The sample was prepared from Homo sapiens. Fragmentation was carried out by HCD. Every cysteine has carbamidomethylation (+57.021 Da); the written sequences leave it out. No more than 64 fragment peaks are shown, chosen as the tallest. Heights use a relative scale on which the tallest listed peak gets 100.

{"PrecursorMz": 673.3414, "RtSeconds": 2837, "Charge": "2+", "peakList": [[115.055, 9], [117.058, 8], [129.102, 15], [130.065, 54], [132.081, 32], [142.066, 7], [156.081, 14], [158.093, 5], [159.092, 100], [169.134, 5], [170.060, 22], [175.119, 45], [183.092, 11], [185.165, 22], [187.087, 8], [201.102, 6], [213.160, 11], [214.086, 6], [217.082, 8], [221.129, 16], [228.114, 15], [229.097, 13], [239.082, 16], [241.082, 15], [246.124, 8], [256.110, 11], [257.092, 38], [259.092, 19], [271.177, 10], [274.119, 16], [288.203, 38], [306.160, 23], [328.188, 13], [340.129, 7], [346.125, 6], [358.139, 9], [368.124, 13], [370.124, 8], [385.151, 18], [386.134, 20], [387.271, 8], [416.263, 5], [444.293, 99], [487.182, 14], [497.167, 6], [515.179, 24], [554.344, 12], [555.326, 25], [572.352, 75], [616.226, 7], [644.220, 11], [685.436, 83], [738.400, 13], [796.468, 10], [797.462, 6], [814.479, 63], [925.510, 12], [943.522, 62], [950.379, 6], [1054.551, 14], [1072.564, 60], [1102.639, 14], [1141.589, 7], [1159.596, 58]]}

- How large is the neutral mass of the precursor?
  That works out to 1344.668 Da: (m/z − 1.00728) × 2.

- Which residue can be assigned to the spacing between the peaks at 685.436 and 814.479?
  The spacing comes out at 129.043. That corresponds to glutamate (E), residue mass 129.043.

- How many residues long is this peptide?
  It has 11 residues.

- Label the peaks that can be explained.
  y(1) (175.119); y(2) (288.203); y(3) (387.271); y(4) (444.293); y(5) (572.352); y(6) (685.436); y(7) (814.479); y(8) (943.522); y(9) (1072.564); y(10) (1159.596); b(2) (274.119); y(1)-NH3 (158.093); y(2)-NH3 (271.177); y(5)-NH3 (555.326); y(7)-H2O (796.468); y(8)-H2O (925.510); y(9)-H2O (1054.551); y(10)-H2O (1141.589); b(2)-H2O (256.110); b(3)-H2O (385.151); a(2) (246.124); internal VL-CO (185.165); internal VL (213.160); internal SE (217.082); internal EE-H2O (241.082); internal EE (259.092); internal SEE (346.125); imm. W (159.092)

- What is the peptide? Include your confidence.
  WSEEELQGVLR (confidence 99%)